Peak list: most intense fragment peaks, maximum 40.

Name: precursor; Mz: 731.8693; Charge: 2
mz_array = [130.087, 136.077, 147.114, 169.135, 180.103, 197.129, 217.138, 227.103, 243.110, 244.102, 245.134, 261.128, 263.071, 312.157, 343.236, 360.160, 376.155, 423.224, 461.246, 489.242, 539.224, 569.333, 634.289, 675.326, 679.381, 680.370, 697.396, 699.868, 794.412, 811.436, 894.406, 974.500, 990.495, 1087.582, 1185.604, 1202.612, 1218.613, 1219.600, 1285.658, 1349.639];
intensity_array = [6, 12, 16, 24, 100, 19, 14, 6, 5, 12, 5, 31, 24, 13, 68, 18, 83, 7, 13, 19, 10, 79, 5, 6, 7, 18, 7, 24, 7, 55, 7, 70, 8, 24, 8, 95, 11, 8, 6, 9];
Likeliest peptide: IM(+15.99)DLYNQPEPVK (prob. 99%)
Molecular formula: C65H103N15O21S
Explained intensity: 78%
Backbone bonds with an ion: 9 of 11
From protein: Interleukin-36 alpha (IL36A, Q9UHA7)
Position in protein: 92-103
Protein's organism: Homo sapiens
Precursor neutral mass: 1461.724 Da
Interpreted peaks:
147.11,y1
343.24,y3
569.33,y5
697.40,y6
811.44,y7
974.50,y8
1087.58,y9
1202.61,y10
1349.64,y11
675.33,y11^2
261.13,b2
376.16,b3
489.24,b4
894.41,b7
130.09,y1-NH3
679.38,y6-H2O
680.37,y6-NH3
794.41,y7-NH3
197.13,b2-CH4SO
312.16,b3-CH4SO
634.29,b5-H2O
461.25,a4
699.87,precursor-CH4SO^2
227.10,internal PE
243.11,internal NQ
263.07,internal M(+15.99)D
423.22,internal PEPV
539.22,internal M(+15.99)DLY
136.08,imm(Y)

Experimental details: Material from Homo sapiens was analysed. The method of fragmentation was HCD.